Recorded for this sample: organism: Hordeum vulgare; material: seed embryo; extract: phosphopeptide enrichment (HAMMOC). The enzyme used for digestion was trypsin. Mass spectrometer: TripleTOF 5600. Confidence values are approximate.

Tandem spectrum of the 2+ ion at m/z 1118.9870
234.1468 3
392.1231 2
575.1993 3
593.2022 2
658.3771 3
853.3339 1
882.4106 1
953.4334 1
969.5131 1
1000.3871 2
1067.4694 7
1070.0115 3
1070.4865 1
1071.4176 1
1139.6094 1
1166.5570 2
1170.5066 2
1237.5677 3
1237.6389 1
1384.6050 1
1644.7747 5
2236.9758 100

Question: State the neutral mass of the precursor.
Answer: Computed: 2235.959 Da. Method: (m/z − 1.00728) × 2.

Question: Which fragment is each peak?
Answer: 234.1468 = y2 +SK | 658.3771 = y6 | 882.4106 = y8 +GS(+79.97) | 953.4334 = y9 +A | 1067.4694 = y10 +N | 1166.5570 = y11 +V | 1237.5677 = y12 +A | 1644.7747 = y15 +PYF | 392.1231 = b3 +MME | 593.2022 = b5 +SN | 853.3339 = b7 +PY | 1000.3871 = b8 +F | 1071.4176 = b9 +A | 1170.5066 = b10 +V | 969.5131 = y10-H3PO4 | 1139.6094 = y12-H3PO4 | 575.1993 = b5-H2O | 1070.0115 = parent-H3PO4++ | 2236.9758 = parent

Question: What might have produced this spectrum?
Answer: MMESNPYFAVNAGS(+79.97)PLDVSK (confident, 99%)

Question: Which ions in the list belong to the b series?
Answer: b3, b5, b7, b8, b9 and b10.